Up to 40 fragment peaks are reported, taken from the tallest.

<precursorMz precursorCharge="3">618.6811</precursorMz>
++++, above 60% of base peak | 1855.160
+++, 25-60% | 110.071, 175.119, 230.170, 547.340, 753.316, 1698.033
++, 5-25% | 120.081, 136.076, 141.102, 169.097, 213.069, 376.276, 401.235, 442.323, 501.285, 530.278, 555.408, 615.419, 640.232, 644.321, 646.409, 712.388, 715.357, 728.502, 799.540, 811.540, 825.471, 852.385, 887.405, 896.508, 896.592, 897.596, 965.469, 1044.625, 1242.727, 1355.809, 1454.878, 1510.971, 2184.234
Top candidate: [+229.1629]-GNENAN[+0.9840]GAPAITLLIR
Probability correct: 95%
PTMs: a TMT 6/10/11-plex tag on the N-terminus and deamidation on N6 | Molecular formula: C77[13C]4H137N22[15N]O26 | Mass error: +0.3 ppm | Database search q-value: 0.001 | Protein's organism: Homo sapiens | Neutral mass: 1853.021 Da
Fragment ions: 230.17 [whole tag], 175.12 [y1+], 644.32 [b4+], 715.36 [b5+], 896.59 [y8+], 615.42 [y5+], 799.54 [y7+], 530.28 [b3+], 728.50 [y6+], 887.41 [b7+], 401.24 [b2+]

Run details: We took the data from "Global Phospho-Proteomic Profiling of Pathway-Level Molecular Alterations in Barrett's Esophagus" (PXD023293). Source organism: Homo sapiens. Pilot study mapping proteome and phosphoproteome changes in Barrett's esophagus lesions versus paired adjacent normal squamous tissue and biopsies from non-Barrett's patients. Two cohorts of ten biopsies each (discovery, deeply fractionated; validation, shallow) were TMT-multiplexed, with phosphopeptide enrichment. The sample: material: esophageal biopsy; multiplexed: Barrett's esophagus, paired adjacent normal and non-Barrett's control biopsies. The digest was prepared with trypsin. Recorded on Q Exactive HF-X. Note that fragments of known charge are reported as if singly charged.